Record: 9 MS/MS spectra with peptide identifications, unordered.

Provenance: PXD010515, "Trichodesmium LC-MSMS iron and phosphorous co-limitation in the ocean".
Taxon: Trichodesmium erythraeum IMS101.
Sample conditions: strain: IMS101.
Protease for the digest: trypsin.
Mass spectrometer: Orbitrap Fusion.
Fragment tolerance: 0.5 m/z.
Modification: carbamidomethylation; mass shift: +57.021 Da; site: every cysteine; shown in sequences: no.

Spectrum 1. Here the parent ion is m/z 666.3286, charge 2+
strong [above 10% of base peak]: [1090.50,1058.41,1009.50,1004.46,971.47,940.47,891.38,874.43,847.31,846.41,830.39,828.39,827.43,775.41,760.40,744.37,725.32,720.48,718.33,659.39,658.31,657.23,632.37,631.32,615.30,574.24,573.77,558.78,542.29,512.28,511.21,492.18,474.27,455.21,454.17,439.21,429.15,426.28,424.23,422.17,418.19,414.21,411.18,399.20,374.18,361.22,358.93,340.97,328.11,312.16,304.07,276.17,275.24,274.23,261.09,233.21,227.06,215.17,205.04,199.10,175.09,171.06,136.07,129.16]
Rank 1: TPEIM(ox)IPEETR
Confidence: 99%
Marked peaks:
m/z 171.06: a2
m/z 175.09: y1
m/z 199.10: b2
m/z 276.17: y2
m/z 328.11: b3
m/z 631.32: y5
m/z 632.37: y5 isotope
m/z 657.23: parent-H2O^2+
m/z 744.37: y6
m/z 874.43: y7-NH3
m/z 891.38: y7
m/z 1004.46: y8

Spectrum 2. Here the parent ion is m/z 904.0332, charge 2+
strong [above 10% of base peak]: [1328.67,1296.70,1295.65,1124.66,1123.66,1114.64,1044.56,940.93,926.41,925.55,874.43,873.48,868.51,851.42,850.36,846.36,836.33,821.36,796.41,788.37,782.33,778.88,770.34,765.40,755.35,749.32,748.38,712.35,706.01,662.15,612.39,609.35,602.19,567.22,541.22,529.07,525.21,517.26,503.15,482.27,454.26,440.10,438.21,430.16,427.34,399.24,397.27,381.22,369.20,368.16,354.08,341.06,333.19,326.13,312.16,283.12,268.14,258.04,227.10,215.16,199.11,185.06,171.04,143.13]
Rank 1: LAITIGDPTGIGPEIVLK
Confidence: 90%
Marked peaks:
m/z 185.06: b2
m/z 381.22: b4-H2O
m/z 399.24: b4
m/z 454.26: y4-H2O
m/z 755.35: y7 or y15^2+
m/z 868.51: y8
m/z 925.55: y9
m/z 926.41: y9 isotope
m/z 1123.66: y11
m/z 1124.66: y11 isotope
m/z 1295.65: y13
m/z 1296.70: y13 isotope

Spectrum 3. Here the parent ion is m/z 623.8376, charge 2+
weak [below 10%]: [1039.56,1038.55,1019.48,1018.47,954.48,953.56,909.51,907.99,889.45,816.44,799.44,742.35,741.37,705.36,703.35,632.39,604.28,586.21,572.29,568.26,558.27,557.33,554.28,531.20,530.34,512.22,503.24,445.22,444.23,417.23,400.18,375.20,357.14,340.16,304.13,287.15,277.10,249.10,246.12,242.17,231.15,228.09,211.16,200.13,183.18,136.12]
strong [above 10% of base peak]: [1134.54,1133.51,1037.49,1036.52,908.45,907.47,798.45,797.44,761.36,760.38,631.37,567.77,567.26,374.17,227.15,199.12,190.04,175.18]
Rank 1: IPEFETLIER
Confidence: 99%
Marked peaks:
m/z 175.18: y1
m/z 183.18: a2
m/z 211.16: b2
m/z 287.15: y2-NH3
m/z 304.13: y2
m/z 340.16: b3
m/z 400.18: y3-NH3
m/z 417.23: y3
m/z 512.22: y4-H2O
m/z 530.34: y4
m/z 531.20: y4 isotope
m/z 567.26: y9^2+
m/z 631.37: y5
m/z 632.39: y5 isotope
m/z 742.35: y6-H2O
m/z 760.38: y6
m/z 761.36: y6 isotope
m/z 889.45: y7-H2O
m/z 907.47: y7
m/z 1018.47: y8-H2O
m/z 1036.52: y8
m/z 1037.49: y8 isotope
m/z 1133.51: y9
m/z 1134.54: y9 isotope

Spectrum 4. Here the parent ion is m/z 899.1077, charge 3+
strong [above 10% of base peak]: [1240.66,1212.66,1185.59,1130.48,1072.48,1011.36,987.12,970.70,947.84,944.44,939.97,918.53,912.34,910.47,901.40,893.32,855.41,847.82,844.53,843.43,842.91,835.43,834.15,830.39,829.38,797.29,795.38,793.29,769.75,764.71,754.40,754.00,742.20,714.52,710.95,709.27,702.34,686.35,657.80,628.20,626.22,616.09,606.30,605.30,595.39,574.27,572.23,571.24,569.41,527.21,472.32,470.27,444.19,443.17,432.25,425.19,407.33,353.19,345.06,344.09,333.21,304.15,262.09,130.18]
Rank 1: ENM(ox)VVIQNGDVVELTQDSIYVADK
Confidence: 90%
Marked peaks:
m/z 262.09: y2
m/z 333.21: y3
m/z 432.25: y4
m/z 595.39: y5
m/z 657.80: b12^2+
m/z 702.34: b6
m/z 795.38: y7
m/z 829.38: b15^2+
m/z 847.82: y15^2+
m/z 910.47: y8
m/z 944.44: b8

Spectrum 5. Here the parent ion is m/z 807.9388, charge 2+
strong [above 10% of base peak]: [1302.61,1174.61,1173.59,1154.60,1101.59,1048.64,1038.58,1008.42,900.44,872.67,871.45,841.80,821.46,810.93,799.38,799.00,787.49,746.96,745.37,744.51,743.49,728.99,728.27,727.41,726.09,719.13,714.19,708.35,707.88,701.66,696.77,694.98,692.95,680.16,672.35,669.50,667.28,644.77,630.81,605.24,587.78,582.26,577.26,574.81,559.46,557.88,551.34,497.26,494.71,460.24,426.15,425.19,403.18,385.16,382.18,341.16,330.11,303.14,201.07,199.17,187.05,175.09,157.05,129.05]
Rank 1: EAIEADDKAIVLATR
Confidence: 99%
Marked peaks:
m/z 157.05: y1-H2O
m/z 175.09: y1
m/z 201.07: b2
m/z 425.19: b4-H2O
m/z 460.24: y4
m/z 551.34: y10^2+
m/z 559.46: y5
m/z 672.35: y6
m/z 707.88: y13^2+
m/z 743.49: y7
m/z 744.51: y7 isotope
m/z 799.00: parent-H2O^2+
m/z 871.45: y8
m/z 1101.59: y10
m/z 1154.60: y11-H2O

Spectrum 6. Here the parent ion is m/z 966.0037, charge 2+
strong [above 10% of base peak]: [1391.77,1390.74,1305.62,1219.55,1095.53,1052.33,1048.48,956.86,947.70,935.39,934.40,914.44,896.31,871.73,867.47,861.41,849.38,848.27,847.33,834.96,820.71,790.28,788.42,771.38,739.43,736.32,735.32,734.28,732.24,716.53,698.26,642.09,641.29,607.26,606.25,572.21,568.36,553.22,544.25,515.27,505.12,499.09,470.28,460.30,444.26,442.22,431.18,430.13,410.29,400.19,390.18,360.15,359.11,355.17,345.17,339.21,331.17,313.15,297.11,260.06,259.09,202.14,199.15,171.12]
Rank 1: VVLNSIEELSIGATDNEK
Confidence: 90%
Marked peaks:
m/z 171.12: a2
m/z 199.15: b2
m/z 390.18: y3
m/z 505.12: y4
m/z 606.25: y5
m/z 607.26: y5 isotope
m/z 734.28: y7
m/z 847.33: y8
m/z 934.40: y9
m/z 956.86: parent-H2O^2+
m/z 1305.62: y12

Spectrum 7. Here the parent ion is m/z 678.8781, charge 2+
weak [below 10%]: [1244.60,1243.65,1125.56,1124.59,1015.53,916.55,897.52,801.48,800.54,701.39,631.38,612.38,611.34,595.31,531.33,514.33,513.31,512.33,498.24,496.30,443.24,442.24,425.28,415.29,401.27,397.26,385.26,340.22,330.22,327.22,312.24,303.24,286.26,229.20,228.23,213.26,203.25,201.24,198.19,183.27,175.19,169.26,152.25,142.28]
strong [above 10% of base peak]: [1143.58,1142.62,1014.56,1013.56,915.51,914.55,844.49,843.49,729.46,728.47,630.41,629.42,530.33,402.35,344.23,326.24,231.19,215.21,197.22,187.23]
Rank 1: LTEVADVVQVGAR
Confidence: 99%
Marked peaks:
m/z 175.19: y1
m/z 187.23: a2
m/z 197.22: b2-H2O
m/z 215.21: b2
m/z 228.23: y2-H2O
m/z 229.20: y2-NH3
m/z 286.26: y3-NH3
m/z 303.24: y3
m/z 326.24: b3-H2O
m/z 344.23: b3
m/z 385.26: y4-NH3
m/z 402.35: y4
m/z 415.29: a4
m/z 425.28: b4-H2O
m/z 443.24: b4
m/z 496.30: b5-H2O
m/z 512.33: y5-H2O
m/z 513.31: y5-NH3
m/z 514.33: b5
m/z 530.33: y5
m/z 531.33: y5 isotope
m/z 611.34: b6-H2O
m/z 629.42: y6
m/z 630.41: y6 isotope
m/z 728.47: y7
m/z 729.46: y7 isotope
m/z 843.49: y8
m/z 844.49: y8 isotope
m/z 897.52: y9-NH3
m/z 914.55: y9
m/z 915.51: y9 isotope
m/z 1013.56: y10
m/z 1014.56: y10 isotope
m/z 1124.59: y11-H2O
m/z 1142.62: y11
m/z 1143.58: y11 isotope
m/z 1243.65: y12
m/z 1244.60: y12 isotope

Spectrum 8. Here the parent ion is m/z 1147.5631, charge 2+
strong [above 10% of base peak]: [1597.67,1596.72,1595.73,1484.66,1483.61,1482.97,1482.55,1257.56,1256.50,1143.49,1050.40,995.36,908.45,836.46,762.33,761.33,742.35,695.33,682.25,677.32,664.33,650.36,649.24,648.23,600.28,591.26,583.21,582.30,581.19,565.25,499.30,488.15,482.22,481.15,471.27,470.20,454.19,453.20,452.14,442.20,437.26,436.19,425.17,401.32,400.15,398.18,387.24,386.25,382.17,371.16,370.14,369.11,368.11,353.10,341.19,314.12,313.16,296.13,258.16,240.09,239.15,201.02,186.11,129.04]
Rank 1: QGAELVTLPENFSFLGGEEEK
Confidence: 98%
Marked peaks:
m/z 129.04: y1-H2O
m/z 186.11: b2
m/z 239.15: b3-H2O
m/z 240.09: b3-NH3
m/z 258.16: y2-H2O
m/z 368.11: b4-H2O
m/z 369.11: b4-NH3
m/z 370.14: b4-NH3 isotope
m/z 386.25: b4
m/z 481.15: b5-H2O
m/z 482.22: b5-NH3
m/z 499.30: b5
m/z 591.26: y5
m/z 648.23: y6
m/z 682.25: b7-NH3
m/z 761.33: y7
m/z 762.33: y7 isotope
m/z 908.45: y8
m/z 995.36: y9
m/z 1256.50: y11
m/z 1257.56: y11 isotope
m/z 1482.55: y13
m/z 1595.73: y14
m/z 1596.72: y14 isotope

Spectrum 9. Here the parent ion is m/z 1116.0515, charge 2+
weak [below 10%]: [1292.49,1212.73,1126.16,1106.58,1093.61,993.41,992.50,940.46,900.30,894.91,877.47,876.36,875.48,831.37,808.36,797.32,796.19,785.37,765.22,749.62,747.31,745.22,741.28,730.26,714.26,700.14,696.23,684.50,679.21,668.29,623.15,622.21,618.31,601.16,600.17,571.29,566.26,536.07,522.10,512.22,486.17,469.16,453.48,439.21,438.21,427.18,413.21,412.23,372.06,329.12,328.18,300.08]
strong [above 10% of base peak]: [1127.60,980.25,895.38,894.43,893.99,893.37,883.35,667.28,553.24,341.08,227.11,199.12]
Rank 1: LIIGGQNEDWLVPENNYEK
Confidence: 99%
Marked peaks:
m/z 199.12: a2
m/z 227.11: b2
m/z 439.21: y3
m/z 553.24: y4
m/z 667.28: y5
m/z 668.29: y5 isotope
m/z 796.19: y6
m/z 808.36: b8-NH3
m/z 893.37: y7
m/z 940.46: b9
m/z 992.50: y8
m/z 993.41: y8 isotope